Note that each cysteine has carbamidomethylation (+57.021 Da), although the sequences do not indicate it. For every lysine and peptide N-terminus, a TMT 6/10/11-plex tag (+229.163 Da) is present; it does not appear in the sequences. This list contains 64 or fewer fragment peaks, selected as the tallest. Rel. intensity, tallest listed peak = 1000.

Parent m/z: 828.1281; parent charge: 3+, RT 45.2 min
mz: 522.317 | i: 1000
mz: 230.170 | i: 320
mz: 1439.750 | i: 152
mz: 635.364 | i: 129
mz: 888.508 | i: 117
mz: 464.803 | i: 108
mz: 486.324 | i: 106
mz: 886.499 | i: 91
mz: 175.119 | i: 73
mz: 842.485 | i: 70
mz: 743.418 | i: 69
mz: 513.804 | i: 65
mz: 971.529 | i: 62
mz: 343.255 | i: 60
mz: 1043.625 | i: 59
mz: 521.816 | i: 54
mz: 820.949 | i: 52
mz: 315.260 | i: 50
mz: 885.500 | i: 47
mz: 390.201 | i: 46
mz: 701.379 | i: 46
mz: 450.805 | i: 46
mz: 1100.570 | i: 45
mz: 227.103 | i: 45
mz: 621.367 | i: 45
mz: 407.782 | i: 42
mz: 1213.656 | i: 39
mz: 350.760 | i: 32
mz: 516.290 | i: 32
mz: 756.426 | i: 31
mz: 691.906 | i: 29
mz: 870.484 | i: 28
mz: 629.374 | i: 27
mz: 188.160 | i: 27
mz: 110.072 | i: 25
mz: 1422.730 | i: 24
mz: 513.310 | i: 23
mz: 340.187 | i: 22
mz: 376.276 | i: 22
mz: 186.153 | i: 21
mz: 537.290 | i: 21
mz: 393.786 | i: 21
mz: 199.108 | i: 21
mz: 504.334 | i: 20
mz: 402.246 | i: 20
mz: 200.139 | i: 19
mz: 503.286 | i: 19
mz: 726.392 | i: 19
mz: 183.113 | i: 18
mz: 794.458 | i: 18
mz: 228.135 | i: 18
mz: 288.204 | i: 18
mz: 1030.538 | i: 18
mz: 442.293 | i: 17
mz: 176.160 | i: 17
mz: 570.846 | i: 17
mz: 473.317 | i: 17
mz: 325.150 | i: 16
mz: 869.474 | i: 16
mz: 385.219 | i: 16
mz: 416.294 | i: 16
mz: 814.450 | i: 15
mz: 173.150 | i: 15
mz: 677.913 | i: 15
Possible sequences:
#1 IKNNDPELEEVNLNNIR | confident, 99%
Modified residues: only the fixed ones | Theoretical neutral mass: 2481.3593 Da | Precursor error: +1.3 ppm | Matched intensity: 76% | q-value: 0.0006 | Precursor neutral mass: 2481.362 Da
Peak assignments: y1 at 175.119 | int(PE-CO) at 199.108 | int(NL-CO) at 200.139 | int(PE) at 227.103 | int(NL) at 228.135 | tag ion at 230.170 | y2 at 288.204 | a1 at 315.260 | int(PEL) at 340.187 | b1 at 343.255 | b2^2 at 350.760 | y3-NH3 at 385.219 | y3 at 402.246 | b3^2 at 407.782 | b4^2 at 464.803 | b5-H2O^2 at 513.310 | b5-NH3^2 at 513.804 | y4 at 516.290 | b5^2 at 522.317 | b6^2 at 570.846 | y5 at 629.374 | b7^2 at 635.364 | b8^2 at 691.906 | int(KNND) at 701.379 | y6-NH3 at 726.392 | y6 at 743.418 | b9^2 at 756.426 | b10^2 at 820.949 | y7 at 842.485 | b11^2 at 870.484 | y8 at 971.529 | b5 at 1043.625 | y9 at 1100.570 | y10 at 1213.656 | y12-NH3 at 1422.730 | y12 at 1439.750

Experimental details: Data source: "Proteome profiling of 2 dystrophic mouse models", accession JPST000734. Sample from Mus musculus. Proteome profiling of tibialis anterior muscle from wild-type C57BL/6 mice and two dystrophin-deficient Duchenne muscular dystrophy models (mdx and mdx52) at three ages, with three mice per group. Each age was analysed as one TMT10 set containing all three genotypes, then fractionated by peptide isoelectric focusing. Sample details: strain: C57BL/6 background; material: tibialis anterior muscle; health: mixed: healthy and Duchenne muscular dystrophy models; time: 16 weeks of age; multiplexed genotypes: wild type, mdx, mdx52 (3 mice each); fraction: IEF fraction 48. Proteins were digested with trypsin. Which instrument and fragmentation? Q Exactive and HCD.